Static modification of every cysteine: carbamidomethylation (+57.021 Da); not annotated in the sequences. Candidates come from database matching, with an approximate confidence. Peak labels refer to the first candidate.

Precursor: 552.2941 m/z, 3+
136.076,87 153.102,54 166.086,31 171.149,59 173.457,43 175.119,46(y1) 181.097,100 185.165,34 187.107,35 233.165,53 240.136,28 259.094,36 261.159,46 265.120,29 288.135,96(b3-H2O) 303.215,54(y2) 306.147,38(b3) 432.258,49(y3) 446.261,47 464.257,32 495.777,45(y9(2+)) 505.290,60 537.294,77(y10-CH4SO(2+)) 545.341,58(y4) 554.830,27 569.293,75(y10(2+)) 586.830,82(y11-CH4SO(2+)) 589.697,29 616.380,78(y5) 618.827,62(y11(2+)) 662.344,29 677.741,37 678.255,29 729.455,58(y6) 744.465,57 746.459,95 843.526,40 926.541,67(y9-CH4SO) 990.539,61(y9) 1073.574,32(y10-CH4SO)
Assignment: ASFLVM(ox)GGM(ox)LAIEKR [confident]
Elemental formula: C72H123N19O21S2; Intensity explained: 47%; Cleavages seen: 10 of 14; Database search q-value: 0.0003; From protein: UDP-N-acetylglucosamine 1-carboxyvinyltransferase (murA, Q8RIQ1); Residues: 95-109; Species: Fusobacterium nucleatum

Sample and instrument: The sample derives from Fusobacterium nucleatum subsp. nucleatum ATCC 23726. Proteins alkylated, acetone precipitated and trypsin digested; peptides desalted and analysed by nano LC-MS/MS on an Orbitrap Fusion with PicoView ion source. Conditions of this sample: strain: ATCC 23726. The proteins were cleaved with trypsin. Mass spectrometer Orbitrap Fusion, fragmentation HCD.